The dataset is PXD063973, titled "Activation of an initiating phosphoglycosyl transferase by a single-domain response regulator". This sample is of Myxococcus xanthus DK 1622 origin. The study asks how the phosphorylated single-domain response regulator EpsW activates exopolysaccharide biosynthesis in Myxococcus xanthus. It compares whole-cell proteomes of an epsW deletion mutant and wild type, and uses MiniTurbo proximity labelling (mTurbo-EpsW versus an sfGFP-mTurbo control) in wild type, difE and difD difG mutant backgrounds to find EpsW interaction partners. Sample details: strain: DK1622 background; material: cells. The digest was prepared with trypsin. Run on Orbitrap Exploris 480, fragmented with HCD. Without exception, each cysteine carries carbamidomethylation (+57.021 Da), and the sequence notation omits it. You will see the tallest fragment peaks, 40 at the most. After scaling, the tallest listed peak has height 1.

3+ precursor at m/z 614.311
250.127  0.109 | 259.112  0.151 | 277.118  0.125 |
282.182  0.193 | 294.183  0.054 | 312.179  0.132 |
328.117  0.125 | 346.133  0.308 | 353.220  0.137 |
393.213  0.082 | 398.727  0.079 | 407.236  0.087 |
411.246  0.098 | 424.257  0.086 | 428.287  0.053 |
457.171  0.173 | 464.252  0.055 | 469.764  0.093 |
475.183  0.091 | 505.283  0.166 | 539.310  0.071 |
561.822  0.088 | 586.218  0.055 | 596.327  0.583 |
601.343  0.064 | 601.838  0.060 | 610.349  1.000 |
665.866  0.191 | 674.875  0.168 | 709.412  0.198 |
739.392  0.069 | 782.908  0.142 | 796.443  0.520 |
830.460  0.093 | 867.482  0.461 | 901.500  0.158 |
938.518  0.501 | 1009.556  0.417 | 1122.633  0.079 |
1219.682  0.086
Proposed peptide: EFSEEPLAAASLGQVHR
Estimated confidence: 0.99
Also possible: none
Mods: none
Share of listed intensity explained: 82%
Backbone bonds with an ion: 14 of 16
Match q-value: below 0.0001
From protein: ABC1 domain protein (MXAN_0725, Q1DED0)
Protein positions: 122-138
Measured neutral mass: 1839.911 Da
Order taken from the database: E1-F2, H16-R17
Identified fragments: b2-H2O = 259.112; b2 = 277.118; internal PLA = 282.182; y2 = 312.179; internal PLAA = 353.220; y7^2 = 398.727; y3 = 411.246; internal PLAAA = 424.257; y9^2 = 469.764; b4-H2O = 475.183; y10^2 = 505.283; y4 = 539.310; y11^2 = 561.822; y5 = 596.327; y12-H2O^2 = 601.343; y12-NH3^2 = 601.838; y12^2 = 610.349; y13-H2O^2 = 665.866; y13^2 = 674.875; y6 = 709.412; y14^2 = 739.392; y15^2 = 782.908; y7 = 796.443; y8 = 867.482; y9 = 938.518; y10 = 1009.556; y11 = 1122.633; y12 = 1219.682